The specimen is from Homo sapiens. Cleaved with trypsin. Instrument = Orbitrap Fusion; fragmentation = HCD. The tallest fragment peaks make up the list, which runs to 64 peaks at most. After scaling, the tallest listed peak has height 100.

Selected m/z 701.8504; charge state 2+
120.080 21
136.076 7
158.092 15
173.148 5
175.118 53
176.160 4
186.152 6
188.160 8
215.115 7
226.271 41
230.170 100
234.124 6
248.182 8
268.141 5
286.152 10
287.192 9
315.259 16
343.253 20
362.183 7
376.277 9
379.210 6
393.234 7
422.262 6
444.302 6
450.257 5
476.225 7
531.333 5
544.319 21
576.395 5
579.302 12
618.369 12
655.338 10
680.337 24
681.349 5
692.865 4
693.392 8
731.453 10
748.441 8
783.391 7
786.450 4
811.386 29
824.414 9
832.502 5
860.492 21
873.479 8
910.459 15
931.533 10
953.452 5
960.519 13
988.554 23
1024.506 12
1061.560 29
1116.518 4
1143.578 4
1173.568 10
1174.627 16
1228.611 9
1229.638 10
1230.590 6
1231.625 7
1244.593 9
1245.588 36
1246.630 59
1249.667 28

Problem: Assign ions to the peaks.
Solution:
175.118	y(1)
379.210	y(3)
362.183	y(6)++
824.414	y(7)
953.452	y(8)
1116.518	y(9)
287.192	b(1)
450.257	b(2)
579.302	b(3)
680.337	b(4)
811.386	b(5)
910.459	b(6)
1024.506	b(7)
1228.611	b(9)
158.092	y(1)-NH3
215.115	y(2)-NH3
476.225	y(4)-NH3
422.262	a(2)
783.391	a(5)
120.080	immonium F
136.076	immonium Y
230.170	whole tag

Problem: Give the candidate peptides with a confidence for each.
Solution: (+229.16)-GYETMVNFGR (0.99)